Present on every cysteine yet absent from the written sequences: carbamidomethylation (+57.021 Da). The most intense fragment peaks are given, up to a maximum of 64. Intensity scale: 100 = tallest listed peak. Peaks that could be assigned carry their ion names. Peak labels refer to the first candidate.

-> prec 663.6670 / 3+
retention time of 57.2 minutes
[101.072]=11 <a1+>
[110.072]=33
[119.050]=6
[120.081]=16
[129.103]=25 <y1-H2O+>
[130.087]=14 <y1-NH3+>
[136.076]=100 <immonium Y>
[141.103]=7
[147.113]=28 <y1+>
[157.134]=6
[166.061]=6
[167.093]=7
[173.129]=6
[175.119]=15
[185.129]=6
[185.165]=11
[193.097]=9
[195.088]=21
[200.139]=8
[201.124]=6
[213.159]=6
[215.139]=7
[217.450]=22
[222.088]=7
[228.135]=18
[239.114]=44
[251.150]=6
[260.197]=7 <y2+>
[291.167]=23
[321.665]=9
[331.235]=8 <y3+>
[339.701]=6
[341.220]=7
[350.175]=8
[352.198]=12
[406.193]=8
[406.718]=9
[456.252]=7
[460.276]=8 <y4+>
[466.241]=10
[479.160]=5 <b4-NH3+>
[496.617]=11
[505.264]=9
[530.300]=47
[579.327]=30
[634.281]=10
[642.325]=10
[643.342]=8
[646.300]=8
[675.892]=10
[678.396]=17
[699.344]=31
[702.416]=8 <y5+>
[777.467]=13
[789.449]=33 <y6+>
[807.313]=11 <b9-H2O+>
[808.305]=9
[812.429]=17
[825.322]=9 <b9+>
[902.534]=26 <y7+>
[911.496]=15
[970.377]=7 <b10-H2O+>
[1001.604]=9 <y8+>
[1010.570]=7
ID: QGYM[Oxidation]SGGAGYVLSK[GG]EALK (secure)
Modifications: oxidation on M4 and a diglycine remnant of ubiquitin on K14
Elemental formula: C86H137N23O29S
Calculated monoisotopic mass: 1987.9673 Da
Matched intensity: 33%
Bond coverage: 9 of 17
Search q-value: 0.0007
Protein match: Glycoprotein-N-acetylgalactosamine 3-beta-galactosyltransferase 1 (C1GALT1, Q9NS00)
Neutral mass: 1987.979 Da

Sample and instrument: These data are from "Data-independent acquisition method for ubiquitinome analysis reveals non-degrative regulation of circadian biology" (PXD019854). Sample from Homo sapiens. Sample conditions: strain: U2OS; material: cells; treatment: MG132 (proteasome inhibitor); dose: 10 µM; time: 4 h; medium: DMEM with 10% fetal bovine serum; extract: diGly (K-ε-GG) antibody enrichment; fraction: pool P2. Protein digestion was performed with trypsin. Acquisition: HCD on Q Exactive.